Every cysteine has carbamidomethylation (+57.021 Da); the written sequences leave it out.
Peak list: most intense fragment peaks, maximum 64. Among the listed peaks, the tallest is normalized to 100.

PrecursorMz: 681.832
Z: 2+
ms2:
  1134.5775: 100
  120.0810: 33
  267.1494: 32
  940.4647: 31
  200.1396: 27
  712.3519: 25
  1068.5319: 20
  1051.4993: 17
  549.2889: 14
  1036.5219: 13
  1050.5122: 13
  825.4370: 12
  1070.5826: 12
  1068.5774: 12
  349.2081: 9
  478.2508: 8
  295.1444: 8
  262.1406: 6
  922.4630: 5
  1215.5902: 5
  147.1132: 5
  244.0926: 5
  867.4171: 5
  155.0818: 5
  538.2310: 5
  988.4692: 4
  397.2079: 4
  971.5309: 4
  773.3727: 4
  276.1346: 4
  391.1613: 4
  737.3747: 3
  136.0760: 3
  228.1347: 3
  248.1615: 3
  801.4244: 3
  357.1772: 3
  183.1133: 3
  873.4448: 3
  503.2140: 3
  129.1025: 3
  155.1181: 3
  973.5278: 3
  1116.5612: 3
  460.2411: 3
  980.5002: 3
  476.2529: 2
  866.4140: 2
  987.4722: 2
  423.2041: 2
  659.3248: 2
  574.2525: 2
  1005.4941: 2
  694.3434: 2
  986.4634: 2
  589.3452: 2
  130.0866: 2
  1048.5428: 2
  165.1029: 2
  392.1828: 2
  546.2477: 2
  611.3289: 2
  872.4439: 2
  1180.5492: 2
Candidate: FFQDIYAETTK
Probability: 0.99
Mods: none | Molecular formula: C64H91N13O20 | Monoisotopic mass: 1361.6503 Da | Explained intensity: 51% | Bond coverage: 10 of 10 | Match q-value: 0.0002 | Observed mass: 1361.649 Da | Stretches of unproven order: none
Ion assignments: y(1) = 147.1132 | y(2) = 248.1615 | y(3) = 349.2081 | y(4) = 478.2508 | y(5) = 549.2889 | y(6) = 712.3519 | y(7) = 825.4370 | y(8) = 940.4647 | y(9) = 1068.5319 | y(10) = 1215.5902 | b(2) = 295.1444 | b(3) = 423.2041 | b(4) = 538.2310 | y(1)-H2O = 129.1025 | y(1)-NH3 = 130.0866 | y(4)-H2O = 460.2411 | y(6)-H2O = 694.3434 | y(9)-H2O = 1050.5122 | y(9)-NH3 = 1051.4993 | a(2) = 267.1494 | int. QD = 244.0926 | int. FQ = 276.1346 | int. QDI = 357.1772 | int. FQD = 391.1613 | int. DIY = 392.1828 | imm(F) = 120.0810 | imm(Y) = 136.0760

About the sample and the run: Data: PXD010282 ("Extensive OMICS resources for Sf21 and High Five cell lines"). Species in the dataset: Spodoptera frugiperda and Trichoplusia ni. The sample: strain: High Five; material: cells; extract: tryptic peptides, high pH reversed-phase prefractionated; method: MaxQuant Andromeda peak list, HCD FTMS. Protease used: trypsin. Processing: isotope clusters collapsed and converted to charge 1; other peaks left as measured.